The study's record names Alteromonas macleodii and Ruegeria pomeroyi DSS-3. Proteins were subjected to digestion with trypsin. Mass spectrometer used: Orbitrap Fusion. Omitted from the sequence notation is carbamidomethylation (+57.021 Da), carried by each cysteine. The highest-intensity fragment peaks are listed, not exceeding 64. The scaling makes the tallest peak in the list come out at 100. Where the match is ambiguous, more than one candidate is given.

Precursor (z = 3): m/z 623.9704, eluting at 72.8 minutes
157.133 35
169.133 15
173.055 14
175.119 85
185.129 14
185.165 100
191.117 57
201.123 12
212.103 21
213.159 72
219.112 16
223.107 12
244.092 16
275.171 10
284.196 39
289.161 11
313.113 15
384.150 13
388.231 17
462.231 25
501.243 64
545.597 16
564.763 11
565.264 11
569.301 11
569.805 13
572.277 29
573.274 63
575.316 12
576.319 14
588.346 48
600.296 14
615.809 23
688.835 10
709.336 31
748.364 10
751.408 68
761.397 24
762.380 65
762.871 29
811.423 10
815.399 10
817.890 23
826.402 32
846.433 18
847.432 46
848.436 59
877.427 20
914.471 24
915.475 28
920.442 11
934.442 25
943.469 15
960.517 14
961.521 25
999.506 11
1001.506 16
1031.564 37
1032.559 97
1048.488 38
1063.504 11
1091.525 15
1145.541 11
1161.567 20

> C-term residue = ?
That is arginine (R).

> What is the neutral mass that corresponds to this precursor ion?
Multiplying (m/z − 1.00728) by 3 gives a neutral mass of 1868.889 Da.

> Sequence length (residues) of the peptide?
Residue count: 16.

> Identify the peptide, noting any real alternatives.
AFQFERPLGDHAPNDR (0.99)

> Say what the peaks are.
mz,ion
175.119,y1+
191.117,a2+
219.112,b2+
501.243,y4+
572.277,y5+
688.835,y12++
709.336,y6+
817.890,y14-NH3++
826.402,y14++
1091.525,y10+
1161.567,b10+